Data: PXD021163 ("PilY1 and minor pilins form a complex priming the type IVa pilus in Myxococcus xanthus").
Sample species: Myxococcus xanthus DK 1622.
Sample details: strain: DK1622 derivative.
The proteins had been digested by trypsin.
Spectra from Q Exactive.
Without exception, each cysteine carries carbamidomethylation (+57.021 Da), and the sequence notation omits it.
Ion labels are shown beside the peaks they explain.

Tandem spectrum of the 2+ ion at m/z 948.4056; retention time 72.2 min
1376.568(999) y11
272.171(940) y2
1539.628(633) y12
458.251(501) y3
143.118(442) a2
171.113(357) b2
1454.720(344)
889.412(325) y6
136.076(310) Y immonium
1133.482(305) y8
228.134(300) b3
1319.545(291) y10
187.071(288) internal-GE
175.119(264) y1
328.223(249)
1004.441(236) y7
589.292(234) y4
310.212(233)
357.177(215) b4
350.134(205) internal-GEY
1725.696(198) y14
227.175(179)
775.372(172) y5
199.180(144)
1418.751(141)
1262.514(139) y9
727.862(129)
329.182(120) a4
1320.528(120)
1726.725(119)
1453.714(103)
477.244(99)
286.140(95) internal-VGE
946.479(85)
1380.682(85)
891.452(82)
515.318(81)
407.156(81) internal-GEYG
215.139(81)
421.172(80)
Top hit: AVGEYGGEEDNWMWPR
Confidence in the match: 0.99
Next best: nothing close
PTMs: none
Formula: C84H114N22O27S
Error: +1.2 ppm
Share of listed intensity explained: 76%
Bonds covered: 14 of 15
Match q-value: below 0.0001
Organism: Myxococcus xanthus
Precursor neutral mass: 1894.797 Da
Residues whose order the peaks leave open: A1-V2